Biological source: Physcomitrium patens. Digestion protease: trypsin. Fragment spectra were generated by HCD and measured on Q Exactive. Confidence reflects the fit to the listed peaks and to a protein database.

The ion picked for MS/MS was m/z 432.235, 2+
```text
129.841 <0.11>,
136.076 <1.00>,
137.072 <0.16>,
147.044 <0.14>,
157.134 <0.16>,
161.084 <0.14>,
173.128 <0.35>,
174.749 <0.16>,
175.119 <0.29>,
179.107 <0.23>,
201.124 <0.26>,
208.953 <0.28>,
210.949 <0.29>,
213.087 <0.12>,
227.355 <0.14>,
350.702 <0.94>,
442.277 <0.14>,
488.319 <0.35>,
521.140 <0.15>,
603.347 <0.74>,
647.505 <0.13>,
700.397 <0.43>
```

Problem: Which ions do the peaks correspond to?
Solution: 136.076 immonium Y, 173.128 int. LS-CO, 175.119 y1, 201.124 int. LS, 213.087 int. PD, 350.702 y6++, 488.319 y4, 603.347 y5, 700.397 y6

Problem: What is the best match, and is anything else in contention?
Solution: YPDLSLR
Confidence in the match: 95%

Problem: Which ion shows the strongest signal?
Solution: m/z 136.076, ion immonium Y, the immonium ion of tyrosine.

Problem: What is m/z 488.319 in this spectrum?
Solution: What appears at m/z 488.319 is y4, namely the last 4 residues (LSLR), charge 1+.